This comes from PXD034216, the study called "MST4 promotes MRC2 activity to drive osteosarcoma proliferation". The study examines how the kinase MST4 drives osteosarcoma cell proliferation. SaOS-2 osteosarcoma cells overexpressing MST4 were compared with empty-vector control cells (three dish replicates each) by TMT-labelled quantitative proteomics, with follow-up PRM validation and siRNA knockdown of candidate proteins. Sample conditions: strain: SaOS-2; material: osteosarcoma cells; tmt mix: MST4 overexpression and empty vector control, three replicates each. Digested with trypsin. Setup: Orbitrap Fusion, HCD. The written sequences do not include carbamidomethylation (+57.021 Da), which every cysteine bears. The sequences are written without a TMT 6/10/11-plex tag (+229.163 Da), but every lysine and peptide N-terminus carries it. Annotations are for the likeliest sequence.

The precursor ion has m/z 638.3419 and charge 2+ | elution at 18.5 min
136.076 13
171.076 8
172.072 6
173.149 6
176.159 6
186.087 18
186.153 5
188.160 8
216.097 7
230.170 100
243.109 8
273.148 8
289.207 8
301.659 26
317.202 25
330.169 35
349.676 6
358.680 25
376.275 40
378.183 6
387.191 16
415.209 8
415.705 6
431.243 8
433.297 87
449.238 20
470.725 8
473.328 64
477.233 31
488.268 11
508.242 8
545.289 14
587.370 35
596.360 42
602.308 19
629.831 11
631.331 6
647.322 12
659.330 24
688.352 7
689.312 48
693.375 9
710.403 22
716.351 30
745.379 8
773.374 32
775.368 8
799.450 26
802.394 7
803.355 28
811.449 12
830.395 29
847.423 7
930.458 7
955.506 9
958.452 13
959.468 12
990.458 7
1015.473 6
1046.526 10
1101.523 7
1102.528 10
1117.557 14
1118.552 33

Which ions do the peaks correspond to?
* 376.275 = y1
* 473.328 = y2
* 587.370 = y3
* 799.450 = y5
* 317.202 = b1
* 477.233 = b2
* 689.312 = b4
* 803.355 = b5
* 289.207 = a1
* 449.238 = a2
* 629.831 = p-NH3 2+
* 230.170 = tag ion

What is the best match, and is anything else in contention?
SCPDNPK (confidence 0.99)

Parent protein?
Zinc finger CCHC domain-containing protein 9 (ZCCHC9, Q8N567), residues 198 to 204.